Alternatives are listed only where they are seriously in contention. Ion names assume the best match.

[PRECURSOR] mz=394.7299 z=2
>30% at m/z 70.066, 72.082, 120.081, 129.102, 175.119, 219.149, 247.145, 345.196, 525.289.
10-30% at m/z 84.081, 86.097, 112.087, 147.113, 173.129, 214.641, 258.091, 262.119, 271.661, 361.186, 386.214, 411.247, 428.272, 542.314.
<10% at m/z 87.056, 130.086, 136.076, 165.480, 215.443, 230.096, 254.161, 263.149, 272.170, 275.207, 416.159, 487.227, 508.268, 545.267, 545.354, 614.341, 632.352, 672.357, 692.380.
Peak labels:
ion	m/z
y1	175.119
y2	272.170
y3	428.272
y5	632.352
y6^2	345.196
b4	361.186
b6	614.341
y2-18	254.161
y3-17	411.247
y6-17	672.357
a2	129.102
prec-17^2	386.214
int(GFG)	262.119
imm P	70.066
imm V	72.082
imm R-17	112.087
imm F	120.081
Proposed peptides: {"VGFGRPR": "highly likely"}
PTMs: none | Elemental formula: C35H57N13O8 | Monoisotopic mass: 787.4453 Da | Precursor mass error: -0.1 ppm | Explained intensity: 60% | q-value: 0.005 | Observed mass: 787.445 Da

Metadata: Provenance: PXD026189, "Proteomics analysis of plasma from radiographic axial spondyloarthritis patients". Organism: Homo sapiens. Sample details: material: depleted plasma; time: baseline; treatment: none (pre-treatment); clinical group: axial spondyloarthritis, responder. Protease: trypsin. Instrument: Q Exactive HF.